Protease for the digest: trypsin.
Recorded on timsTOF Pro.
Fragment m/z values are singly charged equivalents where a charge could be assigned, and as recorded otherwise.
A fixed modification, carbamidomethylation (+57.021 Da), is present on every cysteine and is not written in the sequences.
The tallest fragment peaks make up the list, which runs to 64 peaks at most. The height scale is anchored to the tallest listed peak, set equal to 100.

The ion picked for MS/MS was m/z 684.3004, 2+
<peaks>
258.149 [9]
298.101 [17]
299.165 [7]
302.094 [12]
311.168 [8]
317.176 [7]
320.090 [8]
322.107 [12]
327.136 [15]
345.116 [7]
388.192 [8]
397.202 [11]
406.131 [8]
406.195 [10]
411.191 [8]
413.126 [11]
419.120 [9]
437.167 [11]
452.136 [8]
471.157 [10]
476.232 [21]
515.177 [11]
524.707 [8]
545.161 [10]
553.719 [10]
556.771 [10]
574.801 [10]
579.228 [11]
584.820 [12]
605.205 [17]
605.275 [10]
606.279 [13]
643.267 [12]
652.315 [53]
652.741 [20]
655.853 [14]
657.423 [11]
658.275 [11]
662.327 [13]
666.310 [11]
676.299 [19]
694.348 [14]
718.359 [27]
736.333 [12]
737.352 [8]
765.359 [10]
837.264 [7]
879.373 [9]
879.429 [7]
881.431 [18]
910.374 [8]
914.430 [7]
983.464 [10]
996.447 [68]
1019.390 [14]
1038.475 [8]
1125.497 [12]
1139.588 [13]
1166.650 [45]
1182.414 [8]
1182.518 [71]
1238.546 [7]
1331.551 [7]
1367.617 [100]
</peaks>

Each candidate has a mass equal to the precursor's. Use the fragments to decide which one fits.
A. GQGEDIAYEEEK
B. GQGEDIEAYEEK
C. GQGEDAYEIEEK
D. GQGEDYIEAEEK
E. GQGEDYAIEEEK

The answer is D, GQGEDYIEAEEK. A count of matched b and y ions gives 4 for A, 4 for B, 4 for C, 7 for D and 5 for E.

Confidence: 99%
Matched peaks: y_2-H2O = 258.149, GED internal = 302.094, YIE internal = 406.195, y_4 = 476.232, y_5 = 605.275, y_6 = 718.359, y_7 = 881.431, y_8 = 996.447, y_9 = 1125.497, y_10 = 1182.518